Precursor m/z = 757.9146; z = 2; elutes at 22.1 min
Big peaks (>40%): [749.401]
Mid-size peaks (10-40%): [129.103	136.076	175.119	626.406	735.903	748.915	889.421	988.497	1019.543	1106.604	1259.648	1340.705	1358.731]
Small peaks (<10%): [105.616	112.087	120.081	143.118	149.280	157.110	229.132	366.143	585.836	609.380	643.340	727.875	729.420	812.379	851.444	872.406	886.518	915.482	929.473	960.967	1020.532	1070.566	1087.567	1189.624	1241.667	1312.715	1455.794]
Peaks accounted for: 112.087 imm(R-NH3), 136.076 imm(Y), 157.110 y1-H2O, 175.119 y1, 229.132 y2-NH3, 609.380 b6-NH3, 626.406 b6, 748.915 parent-H2O++, 749.401 parent-NH3++, 872.406 y7-NH3, 886.518 b8, 889.421 y7, 988.497 y8, 1087.567 y9, 1106.604 b10, 1259.648 y11, 1312.715 a12, 1340.705 b12, 1358.731 y12
Likeliest peptide: RVTAVVPYYGYAR
How sure: near certain, 99%
Not ruled out: none found
Modifications: none
Chemical formula: C71H107N19O18
Calculated mass: 1513.8041 Da
Mass error: +6.9 ppm
Explained intensity: 65%
Cleavages seen: 8 of 12
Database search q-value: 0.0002
Protein: Ribose-phosphate pyrophosphokinase (prs, A0A4V0YQP3)
Position in protein: 86-98

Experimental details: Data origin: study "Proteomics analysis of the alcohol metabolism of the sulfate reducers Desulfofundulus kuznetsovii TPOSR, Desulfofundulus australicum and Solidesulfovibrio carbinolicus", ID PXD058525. Sample details: material: cells; genotype: wild type; treatment: electron donor: ethanol; dose: 20 mM; medium: sulfate basal medium with cobalt and vitamin B12; time: mid-exponential phase. The digesting enzyme was trypsin. Mass spectrometer: Orbitrap Exploris 480. Fragmentation method: HCD.